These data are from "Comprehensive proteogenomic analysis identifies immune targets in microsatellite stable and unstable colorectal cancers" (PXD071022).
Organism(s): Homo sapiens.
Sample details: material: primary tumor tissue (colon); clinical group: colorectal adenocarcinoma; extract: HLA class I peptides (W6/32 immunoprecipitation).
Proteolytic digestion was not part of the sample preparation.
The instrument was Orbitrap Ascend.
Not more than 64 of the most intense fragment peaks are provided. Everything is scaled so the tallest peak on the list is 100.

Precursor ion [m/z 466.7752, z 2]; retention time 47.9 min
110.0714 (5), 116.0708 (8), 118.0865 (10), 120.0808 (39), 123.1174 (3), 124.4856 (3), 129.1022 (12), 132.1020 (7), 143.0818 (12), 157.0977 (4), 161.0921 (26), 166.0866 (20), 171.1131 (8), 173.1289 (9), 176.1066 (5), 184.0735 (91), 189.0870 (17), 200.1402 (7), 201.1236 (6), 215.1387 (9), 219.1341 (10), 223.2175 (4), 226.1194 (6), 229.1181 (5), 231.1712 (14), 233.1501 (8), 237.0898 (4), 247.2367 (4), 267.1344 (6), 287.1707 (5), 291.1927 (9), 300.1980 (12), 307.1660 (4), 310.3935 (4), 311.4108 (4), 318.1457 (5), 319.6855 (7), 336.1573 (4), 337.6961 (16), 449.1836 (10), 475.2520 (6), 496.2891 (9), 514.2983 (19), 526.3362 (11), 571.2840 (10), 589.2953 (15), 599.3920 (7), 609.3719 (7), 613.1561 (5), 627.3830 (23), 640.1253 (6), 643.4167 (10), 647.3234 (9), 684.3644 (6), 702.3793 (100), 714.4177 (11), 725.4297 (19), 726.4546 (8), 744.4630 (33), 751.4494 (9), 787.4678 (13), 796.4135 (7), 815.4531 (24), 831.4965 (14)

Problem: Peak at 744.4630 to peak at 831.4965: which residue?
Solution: Here the gap is 87.0335, a match for serine (S) with its residue mass of 87.0320.

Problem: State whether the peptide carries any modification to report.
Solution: No, none to report.

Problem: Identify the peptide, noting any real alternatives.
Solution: TSTGKNLLV (prob. 0.99)

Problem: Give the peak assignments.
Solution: b7 702.3793; y7 744.4630; a2 161.0921; b2 189.0870; b6 589.2953; y8 831.4965; y2 231.1712; y1 118.0865; b6-H2O 571.2840; y6 643.4167; y7-H2O 726.4546; b7-H2O 684.3644; b5 475.2520; int TGK 287.1707

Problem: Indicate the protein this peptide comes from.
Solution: Delta(14)-sterol reductase LBR (LBR, Q14739), residues 528 to 536.

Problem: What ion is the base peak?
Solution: m/z 702.3793 = b7; the first 7 residues (TSTGKNL), charge 1+.

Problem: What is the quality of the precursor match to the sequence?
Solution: Referenced to the computed m/z of 466.7742, the error is +2.1 ppm.